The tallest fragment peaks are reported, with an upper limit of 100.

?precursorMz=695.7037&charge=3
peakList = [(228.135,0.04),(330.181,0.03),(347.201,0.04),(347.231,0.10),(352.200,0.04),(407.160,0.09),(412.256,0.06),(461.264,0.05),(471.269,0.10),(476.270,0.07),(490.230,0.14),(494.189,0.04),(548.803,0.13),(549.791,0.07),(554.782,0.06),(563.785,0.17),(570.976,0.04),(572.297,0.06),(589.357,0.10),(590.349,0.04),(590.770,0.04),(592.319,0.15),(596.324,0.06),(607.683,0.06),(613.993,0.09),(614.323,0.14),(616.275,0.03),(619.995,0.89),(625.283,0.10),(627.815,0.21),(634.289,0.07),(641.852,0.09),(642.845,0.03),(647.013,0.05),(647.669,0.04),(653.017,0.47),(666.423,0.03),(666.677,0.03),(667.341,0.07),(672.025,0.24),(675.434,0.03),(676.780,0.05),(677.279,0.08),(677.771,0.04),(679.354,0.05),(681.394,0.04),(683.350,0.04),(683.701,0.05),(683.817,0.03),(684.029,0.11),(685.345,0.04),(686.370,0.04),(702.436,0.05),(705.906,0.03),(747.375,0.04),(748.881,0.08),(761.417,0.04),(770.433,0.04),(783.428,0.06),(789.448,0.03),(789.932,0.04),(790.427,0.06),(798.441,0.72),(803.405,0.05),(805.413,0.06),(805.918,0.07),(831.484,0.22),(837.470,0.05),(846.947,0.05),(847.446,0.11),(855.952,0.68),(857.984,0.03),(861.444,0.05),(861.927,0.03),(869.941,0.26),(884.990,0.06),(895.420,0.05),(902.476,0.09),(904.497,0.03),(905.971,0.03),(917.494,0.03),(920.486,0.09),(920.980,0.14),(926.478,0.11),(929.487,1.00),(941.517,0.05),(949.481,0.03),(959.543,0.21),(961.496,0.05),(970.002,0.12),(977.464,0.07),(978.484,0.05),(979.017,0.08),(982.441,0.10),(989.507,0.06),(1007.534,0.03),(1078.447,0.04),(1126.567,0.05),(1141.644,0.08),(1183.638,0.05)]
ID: AGVFDGQKVSHQELIELSK (firm)
Mods: none
Calculated monoisotopic mass: 2084.0902 Da
Explained intensity: 73%
Backbone bonds with an ion: 17 of 18
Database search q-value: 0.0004
Measured neutral mass: 2084.089 Da
Residues the ladder does not order: G6-Q7
Fragment matches: 929.487 y16++, 619.995 y16+++, 798.441 y14++, 855.952 y15++, 653.017 y17+++, 869.941 b16++, 672.025 y18+++, 831.484 y7, 627.815 b12++, 959.543 y8, 563.785 b11++, 592.319 y10++, 490.230 b5, 920.980 y16-NH3++, 548.803 y9++, 970.002 b18++, 847.446 y15-NH3++, 926.478 b17++, 471.269 y8-H2O++, 589.357 y5, 347.231 y3, 920.486 y16-H2O++, 902.476 b9, 641.852 y11++, 748.881 b14++, 979.017 y17++, 476.270 y4, 805.918 b15++ M+1, 989.507 b10, 790.427 y14-NH3++ M+1, 805.413 b15++, 554.782 b11-H2O++, 1126.567 b11, 702.436 y6, 961.496 b18-NH3++, 941.517 y8-H2O, 846.947 y15-H2O++, 803.405 b8, 1183.638 y10, 789.932 y14-NH3++, 228.135 b3, 761.417 y13-NH3++, 1007.534 y18++, 789.448 y14-H2O++, 705.906 y12++, 683.817 b13-NH3++, 917.494 b17-H2O++

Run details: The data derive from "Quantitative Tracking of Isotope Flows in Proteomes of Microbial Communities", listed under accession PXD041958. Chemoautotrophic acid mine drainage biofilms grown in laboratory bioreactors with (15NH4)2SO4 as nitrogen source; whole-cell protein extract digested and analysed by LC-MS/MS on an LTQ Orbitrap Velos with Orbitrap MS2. Sample conditions: organism: acid mine drainage microbial community; material: biofilm; time: time point 0; setting: laboratory bioreactor, 40 °C, aerobic. The sample was digested using trypsin. Acquired on LTQ Orbitrap Velos with CID.